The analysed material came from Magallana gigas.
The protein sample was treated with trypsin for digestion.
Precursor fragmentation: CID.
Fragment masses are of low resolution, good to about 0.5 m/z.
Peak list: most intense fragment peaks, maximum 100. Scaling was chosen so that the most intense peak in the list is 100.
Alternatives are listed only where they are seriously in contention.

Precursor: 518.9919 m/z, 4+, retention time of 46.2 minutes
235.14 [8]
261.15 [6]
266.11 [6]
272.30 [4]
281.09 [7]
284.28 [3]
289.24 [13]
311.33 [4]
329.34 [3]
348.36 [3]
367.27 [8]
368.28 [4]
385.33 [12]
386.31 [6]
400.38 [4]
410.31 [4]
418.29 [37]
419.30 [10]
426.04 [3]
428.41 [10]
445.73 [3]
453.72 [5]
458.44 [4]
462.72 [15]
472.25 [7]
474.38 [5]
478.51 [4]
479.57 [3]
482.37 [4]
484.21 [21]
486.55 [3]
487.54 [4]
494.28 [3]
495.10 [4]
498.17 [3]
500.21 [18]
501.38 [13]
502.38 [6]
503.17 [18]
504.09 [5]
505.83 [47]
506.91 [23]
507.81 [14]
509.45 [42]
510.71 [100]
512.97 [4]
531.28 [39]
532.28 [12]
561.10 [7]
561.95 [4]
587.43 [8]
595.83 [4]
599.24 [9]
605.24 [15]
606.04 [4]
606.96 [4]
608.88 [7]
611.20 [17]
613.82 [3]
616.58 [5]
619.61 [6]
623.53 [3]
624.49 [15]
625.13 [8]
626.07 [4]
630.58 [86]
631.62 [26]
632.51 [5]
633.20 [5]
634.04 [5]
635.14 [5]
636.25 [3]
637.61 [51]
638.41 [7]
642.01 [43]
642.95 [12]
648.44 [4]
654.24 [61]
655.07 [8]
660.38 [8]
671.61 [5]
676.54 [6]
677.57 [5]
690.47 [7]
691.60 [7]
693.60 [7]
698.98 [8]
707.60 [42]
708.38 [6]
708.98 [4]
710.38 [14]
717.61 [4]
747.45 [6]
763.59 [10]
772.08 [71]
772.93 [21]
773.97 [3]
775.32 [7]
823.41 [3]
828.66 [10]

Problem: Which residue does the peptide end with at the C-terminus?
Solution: Arginine (R).

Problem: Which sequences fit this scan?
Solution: YPLHENERENMEIENR, probability 0.99

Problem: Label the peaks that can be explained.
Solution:
261.15  b2
289.24  y2
418.29  y3
419.30  y3 isotope
428.41  b10^3
531.28  y4
532.28  y4 isotope
605.24  y14^3
637.61  y15^3
642.01  b10^2
660.38  y5 or y10^2
707.60  b11^2
772.08  b12^2
828.66  b13^2

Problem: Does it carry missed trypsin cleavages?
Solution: Yes, 1; the enzyme did not cut after R8.

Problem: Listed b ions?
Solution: b2, b10, b11, b12 and b13.

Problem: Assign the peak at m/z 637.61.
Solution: m/z 637.61, ion y15^3, the last 15 residues (PLHENERENMEIENR), charge 3+.

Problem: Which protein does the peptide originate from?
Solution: (S)-3-amino-2-methylpropionate transaminase (CGI_10025808, K1QXS3), residues 195 to 210 (other genes whose proteins hold it: 1).